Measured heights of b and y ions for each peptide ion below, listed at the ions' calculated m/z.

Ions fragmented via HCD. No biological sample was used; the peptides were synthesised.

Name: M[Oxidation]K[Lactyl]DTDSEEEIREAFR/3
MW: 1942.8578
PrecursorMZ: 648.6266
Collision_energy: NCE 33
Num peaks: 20
175.12 9 y(1)
322.19 1 y(2)
339.69 1 y(5)++
348.16 8 b(2)
393.22 5 y(3)
396.23 12 y(6)++
460.75 6 y(7)++
463.19 3 b(3)
522.27 3 y(4)
525.27 11 y(8)++
564.23 1 b(4)
589.79 5 y(9)++
633.31 44 y(10)++
679.26 1 b(5)
690.82 24 y(11)++
741.35 62 y(12)++
791.45 1 y(6)
798.86 100 y(13)++
898.92 20 y(14)++
1422.61 2 b(11)

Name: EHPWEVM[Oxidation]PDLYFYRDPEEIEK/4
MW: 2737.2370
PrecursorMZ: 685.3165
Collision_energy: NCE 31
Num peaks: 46
147.11 28 y(1)
267.11 29 b(2)
275.62 1 b(4)++
276.16 19 y(2)
340.15 4 b(5)++
364.16 3 b(3)
372.69 1 y(6)++
389.24 12 y(3)
389.68 9 b(6)++
430.21 1 y(7)++
463.20 12 b(7)++
508.26 3 y(8)++
518.28 10 y(4)
550.24 9 b(4)
589.79 5 y(9)++
605.29 17 y(14)+++
625.78 1 b(10)++
647.32 1 y(5)
654.30 5 y(15)+++
663.32 10 y(10)++
679.28 49 b(5)
687.33 1 y(16)+++
707.31 2 b(11)++
730.34 1 y(17)+++
744.38 33 y(6)
744.85 14 y(11)++
778.35 63 b(6)
801.40 28 y(12)++
824.72 1 y(19)+++
858.91 14 y(13)++
859.40 18 y(7)
870.41 1 y(20)+++
907.44 100 y(14)++
925.39 8 b(7)
940.43 1 b(14)++
980.95 3 y(15)++
1015.51 3 y(8)
1137.47 1 b(9)
1178.57 3 y(9)
1250.55 1 b(10)
1296.57 2 b(20)++
1325.64 4 y(10)
1488.70 2 y(11)
1601.78 1 y(12)
1716.81 1 y(13)
1813.86 1 y(14)

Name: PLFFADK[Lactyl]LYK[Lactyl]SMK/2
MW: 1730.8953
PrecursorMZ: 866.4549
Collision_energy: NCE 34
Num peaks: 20
147.11 14 y(1)
211.14 100 b(2)
278.15 6 y(2)
358.21 38 b(3)
365.19 24 y(3)
505.28 8 b(4)
565.30 32 y(4)
576.32 5 b(5)
578.80 3 y(8)++
691.34 4 b(6)
728.36 38 y(5)
841.45 18 y(6)
891.46 5 b(7)
1041.56 22 y(7)
1156.59 30 y(8)
1167.61 3 b(9)
1227.63 45 y(9)
1374.70 33 y(10)
1521.77 36 y(11)
1634.85 7 y(12)

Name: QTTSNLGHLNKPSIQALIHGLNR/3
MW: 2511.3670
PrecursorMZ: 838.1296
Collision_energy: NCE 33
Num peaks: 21
175.12 54 y(1)
230.11 17 b(2)
298.67 11 y(5)++
355.21 8 y(6)++
402.25 9 y(3)
459.27 45 y(4)
596.33 94 y(5)
659.88 34 y(12)++
709.41 63 y(6)
746.40 14 b(14)++
780.95 14 y(14)++
822.49 33 y(7)
893.53 64 y(8)
906.02 23 y(16)++
934.53 22 y(17)++
1021.59 70 y(9)
1091.61 19 y(20)++
1134.67 15 y(10)
1142.14 28 y(21)++
1221.71 22 y(11)
1318.76 100 y(12)

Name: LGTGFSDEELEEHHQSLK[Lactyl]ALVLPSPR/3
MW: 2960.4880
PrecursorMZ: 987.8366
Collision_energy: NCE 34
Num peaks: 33
171.11 41 b(2)
175.12 33 y(1)
272.16 13 b(3)
272.17 17 y(2)
329.18 7 b(4)
359.20 9 y(3)
456.26 100 y(4)
569.34 78 y(5)
668.41 60 y(6)
759.44 16 y(13)++
781.49 52 y(7)
827.97 24 y(14)++
852.53 85 y(8)
892.49 11 y(15)++
955.43 9 b(17)++
957.02 21 y(16)++
1013.56 17 y(17)++
1052.65 58 y(9)
1055.49 7 b(18)++
1078.08 16 y(18)++
1142.60 18 y(19)++
1165.73 20 y(10)
1200.11 26 y(20)++
1243.63 45 y(21)++
1252.76 95 y(11)
1317.16 14 y(22)++
1345.67 10 b(24)++
1345.67 10 y(23)++
1380.82 72 y(12)
1424.71 7 y(25)++
1517.88 66 y(13)
1654.94 13 y(14)
1783.98 8 y(15)

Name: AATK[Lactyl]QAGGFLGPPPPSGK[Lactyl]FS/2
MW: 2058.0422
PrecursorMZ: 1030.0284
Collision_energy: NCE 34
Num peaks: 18
143.08 4 b(2)
253.12 12 y(2)
444.25 7 b(4)
572.30 9 b(5)
586.31 6 b(12)++
643.34 9 b(6)
694.34 20 y(6)
700.36 4 b(7)
757.38 3 b(8)
791.39 100 y(7)
888.45 94 y(8)
904.45 8 b(9)
985.50 96 y(9)
1017.54 4 b(10)
1042.52 29 y(10)
1074.56 14 b(11)
1155.60 3 y(11)
1268.66 5 b(13)

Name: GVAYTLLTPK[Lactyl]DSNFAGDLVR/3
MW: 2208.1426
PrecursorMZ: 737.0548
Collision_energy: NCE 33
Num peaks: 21
157.10 33 b(2)
175.12 43 y(1)
228.13 53 b(3)
280.16 8 y(5)++
387.27 30 y(3)
391.20 24 b(4)
492.25 7 b(5)
502.30 9 y(4)
559.32 49 y(5)
605.33 8 b(6)
630.36 69 y(6)
647.33 6 y(11)++
695.85 100 y(12)++
718.41 9 b(7)
746.38 21 y(13)++
777.43 45 y(7)
891.47 22 y(8)
978.50 35 y(9)
1093.53 44 y(10)
1293.64 21 y(11)
1390.70 36 y(12)

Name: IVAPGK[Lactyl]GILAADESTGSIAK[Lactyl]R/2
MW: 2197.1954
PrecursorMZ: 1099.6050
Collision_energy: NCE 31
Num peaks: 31
175.12 27 y(1)
213.16 35 b(2)
284.20 4 b(3)
375.24 7 y(2)
438.27 8 b(5)
446.27 15 y(3)
638.39 24 b(6)
646.39 9 y(5)
695.41 12 b(7)
703.41 5 y(6)
748.40 15 b(15)++
804.46 4 y(7)
808.49 6 b(8)
891.49 3 y(8)
909.48 3 y(17)++
921.58 6 b(9)
958.01 100 y(18)++
992.61 2 b(10)
993.53 36 y(19)++
1020.53 19 y(9)
1063.65 5 b(11)
1135.56 13 y(10)
1206.60 33 y(11)
1277.63 38 y(12)
1390.72 36 y(13)
1503.80 6 y(14)
1560.82 22 y(15)
1760.94 1 y(16)
1817.96 1 y(17)
1915.01 6 y(18)
1986.05 1 y(19)

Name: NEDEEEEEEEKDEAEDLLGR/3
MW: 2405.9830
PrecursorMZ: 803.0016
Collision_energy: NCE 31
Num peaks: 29
175.12 34 y(1)
232.14 44 y(2)
244.09 75 b(2)
345.22 21 y(3)
359.12 30 b(3)
387.21 1 y(7)++
458.31 48 y(4)
488.16 3 b(4)
509.25 5 y(9)++
573.29 18 y(10)++
573.34 39 y(5)
637.81 2 y(11)++
702.34 14 y(12)++
702.38 30 y(6)
746.25 5 b(6)
766.86 34 y(13)++
773.42 30 y(7)
831.38 34 y(14)++
895.90 52 y(15)++
902.46 30 y(8)
960.42 41 y(16)++
1017.48 55 y(9)
1024.94 42 y(17)++
1082.46 100 y(18)++
1145.58 15 y(10)
1146.98 12 y(19)++
1274.62 22 y(11)
1403.66 12 y(12)
1532.71 5 y(13)